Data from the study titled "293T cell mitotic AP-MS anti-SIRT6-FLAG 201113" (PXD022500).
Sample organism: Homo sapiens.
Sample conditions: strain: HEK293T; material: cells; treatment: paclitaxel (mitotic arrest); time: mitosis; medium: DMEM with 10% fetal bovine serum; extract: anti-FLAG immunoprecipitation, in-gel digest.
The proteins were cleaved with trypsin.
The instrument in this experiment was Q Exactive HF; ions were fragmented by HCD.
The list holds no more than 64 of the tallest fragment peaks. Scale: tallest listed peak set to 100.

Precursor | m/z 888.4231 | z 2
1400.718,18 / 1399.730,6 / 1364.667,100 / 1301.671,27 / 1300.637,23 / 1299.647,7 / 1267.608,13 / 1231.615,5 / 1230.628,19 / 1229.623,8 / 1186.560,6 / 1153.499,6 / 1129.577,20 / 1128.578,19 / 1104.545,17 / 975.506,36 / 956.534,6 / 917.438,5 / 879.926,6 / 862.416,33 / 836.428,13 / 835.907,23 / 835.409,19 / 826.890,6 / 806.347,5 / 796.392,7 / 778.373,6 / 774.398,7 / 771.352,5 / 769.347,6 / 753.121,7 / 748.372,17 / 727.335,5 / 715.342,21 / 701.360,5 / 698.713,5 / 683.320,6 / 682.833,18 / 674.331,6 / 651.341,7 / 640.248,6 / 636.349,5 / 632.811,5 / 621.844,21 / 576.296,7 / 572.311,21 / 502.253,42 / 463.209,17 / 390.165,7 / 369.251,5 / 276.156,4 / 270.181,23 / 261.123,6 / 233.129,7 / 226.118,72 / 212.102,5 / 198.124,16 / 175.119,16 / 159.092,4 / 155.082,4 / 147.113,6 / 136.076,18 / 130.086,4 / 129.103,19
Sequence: DAPQPYELNTAINC(+71.04)R [0.75]
Observed mass: 1774.832 Da
Fragment ions: 136.076 [Y immonium], 175.119 [y1], 390.165 [int PYE], 463.209 [y3], 576.296 [y4], 674.331 [y11-NH3++], 682.833 [y11++], 748.372 [y6], 862.416 [y7], 975.506 [y8], 1104.545 [y9], 1267.608 [y10], 1364.667 [y11]